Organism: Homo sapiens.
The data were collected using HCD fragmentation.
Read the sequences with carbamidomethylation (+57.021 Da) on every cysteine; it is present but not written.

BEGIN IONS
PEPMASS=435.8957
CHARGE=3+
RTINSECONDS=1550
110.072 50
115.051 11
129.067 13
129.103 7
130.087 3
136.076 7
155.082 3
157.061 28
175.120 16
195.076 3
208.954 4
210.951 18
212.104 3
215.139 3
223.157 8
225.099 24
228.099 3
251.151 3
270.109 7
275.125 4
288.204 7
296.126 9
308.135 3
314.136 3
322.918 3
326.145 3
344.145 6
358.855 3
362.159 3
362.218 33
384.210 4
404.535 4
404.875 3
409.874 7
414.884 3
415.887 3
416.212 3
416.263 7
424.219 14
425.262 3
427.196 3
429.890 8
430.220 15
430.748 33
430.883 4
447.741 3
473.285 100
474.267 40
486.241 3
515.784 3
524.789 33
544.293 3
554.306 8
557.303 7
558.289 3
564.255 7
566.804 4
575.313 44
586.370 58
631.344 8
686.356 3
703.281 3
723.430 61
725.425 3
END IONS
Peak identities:
- y1+, 175.120
- y2+, 288.204
- y3+, 416.263
- y4+, 473.285
- y5+, 586.370
- y6+, 723.430
- y6++, 362.218
- y7++, 430.748
- y8++, 474.267
- y9++, 524.789
- y10++, 575.313
- b1+, 157.061
- y9-H2O++, 515.784
- y10-NH3++, 566.804
- b6-NH3+, 703.281
- a1+, 129.067
- precursor-H2O+++, 429.890
- precursor-NH3+++, 430.220
- HI-CO internal, 223.157
- SH internal, 225.099
- HI internal, 251.151
- HH internal, 275.125
- TSH-H2O internal, 308.135
- TSH internal, 326.145
- SHH internal, 362.159
- TTSH internal, 427.196
- Imm-H, 110.072
Proposed peptide: (+42.01)-NTTSHHIGQLR, probability 99%
Mods: acetylation on the N-terminus
Elemental formula: C54H88N20O18
Calculated monoisotopic mass: 1304.6585 Da
Error: +5.1 ppm
Share of listed intensity explained: 76%
Bonds covered: 10 of 10
Precursor neutral mass: 1304.665 Da